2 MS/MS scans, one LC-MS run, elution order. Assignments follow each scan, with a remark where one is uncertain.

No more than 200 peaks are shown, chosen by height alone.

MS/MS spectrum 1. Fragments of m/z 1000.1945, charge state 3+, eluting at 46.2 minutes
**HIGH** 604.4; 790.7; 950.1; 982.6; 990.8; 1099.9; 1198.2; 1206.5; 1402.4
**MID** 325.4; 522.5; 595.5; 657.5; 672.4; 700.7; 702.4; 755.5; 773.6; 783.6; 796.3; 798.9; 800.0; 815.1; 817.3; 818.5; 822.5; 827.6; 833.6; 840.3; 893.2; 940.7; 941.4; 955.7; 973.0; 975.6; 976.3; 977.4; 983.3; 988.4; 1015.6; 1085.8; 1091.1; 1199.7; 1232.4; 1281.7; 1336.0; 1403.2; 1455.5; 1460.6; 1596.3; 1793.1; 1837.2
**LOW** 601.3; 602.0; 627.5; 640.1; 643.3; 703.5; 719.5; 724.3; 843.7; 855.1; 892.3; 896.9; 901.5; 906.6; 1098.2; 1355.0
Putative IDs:
1) HIAANEYTLGNAVEIPVSATFPVALGDTK - fair
Labelled peaks:
604.4,y6
798.9,b15^2 or b7
800.0,y8
822.5,y16^2
896.9,b17^2
940.7,b18^2
976.3,b19^2
1099.9,b21^2
1198.2,b23^2
1206.5,y12
1402.4,y14

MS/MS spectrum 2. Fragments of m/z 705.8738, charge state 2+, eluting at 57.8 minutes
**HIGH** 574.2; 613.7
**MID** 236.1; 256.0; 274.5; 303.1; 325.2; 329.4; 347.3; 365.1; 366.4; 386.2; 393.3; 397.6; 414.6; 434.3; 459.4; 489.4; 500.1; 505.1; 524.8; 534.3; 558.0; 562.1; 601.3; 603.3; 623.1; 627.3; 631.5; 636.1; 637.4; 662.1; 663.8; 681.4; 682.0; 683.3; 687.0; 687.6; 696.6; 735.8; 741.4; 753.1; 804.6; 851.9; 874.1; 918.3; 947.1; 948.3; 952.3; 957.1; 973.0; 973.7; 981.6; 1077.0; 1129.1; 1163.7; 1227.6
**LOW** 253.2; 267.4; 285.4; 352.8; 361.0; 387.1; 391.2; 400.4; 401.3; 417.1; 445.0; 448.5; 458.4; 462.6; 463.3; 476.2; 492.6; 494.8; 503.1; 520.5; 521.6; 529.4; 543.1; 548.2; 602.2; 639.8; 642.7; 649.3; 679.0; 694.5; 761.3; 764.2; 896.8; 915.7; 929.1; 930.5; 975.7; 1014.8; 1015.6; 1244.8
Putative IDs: no peptide assigned

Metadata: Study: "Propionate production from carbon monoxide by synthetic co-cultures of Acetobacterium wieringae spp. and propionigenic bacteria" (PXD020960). Species listed for the study: Acetobacterium wieringae and Anaerotignum neopropionicum DSM 3847. Cell pellets lysed in SDS buffer with sonication; 60 µg protein run shortly on SDS-PAGE, lane cut into four slices, reduced, alkylated, in-gel trypsin digested, C18 cleanup; nanoLC C18 reversed phase, LTQ-Orbitrap XL positive mode, data-dependent CID MS/MS, label-free quantitation. Sample details: strain: Acetobacterium wieringae strain JM + Anaerotignum neopropionicum DSM 3847; material: cell pellet; treatment: carbon monoxide with 20 mM acetate; medium: basal medium with 1 mM formate, 0.1 g/L yeast extract, 20 mM acetate, CO/N2/CO2 (50:30:20) headspace; time: day 15; extract: SDS lysate, in-gel trypsin digest; fraction: gel slice 3. For digestion, trypsin was used. Fragmented by CID. MS2 resolution: low (0.5 m/z tolerance).